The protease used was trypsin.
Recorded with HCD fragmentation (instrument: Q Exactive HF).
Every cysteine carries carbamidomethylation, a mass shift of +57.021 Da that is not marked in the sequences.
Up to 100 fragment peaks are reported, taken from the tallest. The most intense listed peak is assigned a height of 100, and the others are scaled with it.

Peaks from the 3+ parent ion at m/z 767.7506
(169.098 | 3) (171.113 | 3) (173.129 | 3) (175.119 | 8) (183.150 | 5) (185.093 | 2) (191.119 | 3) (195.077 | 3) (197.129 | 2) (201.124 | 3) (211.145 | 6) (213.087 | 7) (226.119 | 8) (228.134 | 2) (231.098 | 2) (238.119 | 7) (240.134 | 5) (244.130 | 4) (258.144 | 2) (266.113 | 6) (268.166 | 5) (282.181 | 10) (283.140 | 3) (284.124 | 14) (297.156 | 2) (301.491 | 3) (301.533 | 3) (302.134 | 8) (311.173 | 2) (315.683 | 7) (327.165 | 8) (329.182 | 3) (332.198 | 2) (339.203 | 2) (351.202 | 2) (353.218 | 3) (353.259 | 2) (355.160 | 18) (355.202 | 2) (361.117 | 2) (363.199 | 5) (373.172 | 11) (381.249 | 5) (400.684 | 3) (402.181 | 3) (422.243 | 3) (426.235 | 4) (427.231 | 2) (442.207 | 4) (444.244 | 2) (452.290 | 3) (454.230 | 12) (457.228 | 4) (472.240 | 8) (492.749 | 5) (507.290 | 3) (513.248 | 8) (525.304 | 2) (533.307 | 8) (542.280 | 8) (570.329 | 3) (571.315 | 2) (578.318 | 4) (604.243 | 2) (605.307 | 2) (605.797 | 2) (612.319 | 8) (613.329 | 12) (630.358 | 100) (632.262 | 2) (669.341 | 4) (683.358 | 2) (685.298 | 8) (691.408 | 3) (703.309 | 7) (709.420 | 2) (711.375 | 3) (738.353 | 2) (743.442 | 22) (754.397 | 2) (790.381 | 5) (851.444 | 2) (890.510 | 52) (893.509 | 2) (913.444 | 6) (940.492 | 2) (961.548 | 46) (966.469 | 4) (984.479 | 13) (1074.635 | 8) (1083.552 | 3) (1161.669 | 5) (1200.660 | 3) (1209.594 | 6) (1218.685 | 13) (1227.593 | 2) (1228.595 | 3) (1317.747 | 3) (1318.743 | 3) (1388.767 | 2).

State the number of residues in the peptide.
It has 23 residues.

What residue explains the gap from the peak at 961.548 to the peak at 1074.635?
A residue mass of 113.084, that of leucine or isoleucine (L/I), matches the observed gap of 113.087.

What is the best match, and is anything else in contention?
{"ETAAVCAPLAVGSLAFLPGLSTR": "high"}

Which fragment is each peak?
[(175.119, "y1"), (363.199, "y3"), (533.307, "y5"), (630.358, "y6"), (315.683, "y6^2+"), (743.442, "y7"), (890.510, "y8"), (961.548, "y9"), (1074.635, "y10"), (1161.669, "y11"), (1218.685, "y12"), (1317.747, "y13"), (231.098, "b2"), (302.134, "b3"), (373.172, "b4"), (472.240, "b5"), (703.309, "b7"), (913.444, "b9"), (984.479, "b10"), (1083.552, "b11"), (613.329, "y6-NH3"), (213.087, "b2-H2O"), (284.124, "b3-H2O"), (355.160, "b4-H2O"), (454.230, "b5-H2O"), (685.298, "b7-H2O"), (966.469, "b10-H2O"), (1209.594, "b13-H2O"), (444.244, "a5"), (169.098, "int AP"), (171.113, "int AV"), (173.129, "int SL-CO"), (183.150, "int PL-CO"), (201.124, "int SL"), (211.145, "int PL"), (226.119, "int TAA-H2O"), (228.134, "int AVG"), (240.134, "int GSL-H2O"), (244.130, "int TAA"), (258.144, "int GSL"), (268.166, "int LPG"), (282.181, "int APL"), (329.182, "int GSLA"), (332.198, "int LAF"), (353.218, "int APLA"), (381.249, "int PLAV"), (402.181, "int AAVC"), (525.304, "int PLAVGS"), (1318.743, "y13 M+1")]

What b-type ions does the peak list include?
b2, b3, b4, b5, b7, b9, b10 and b11.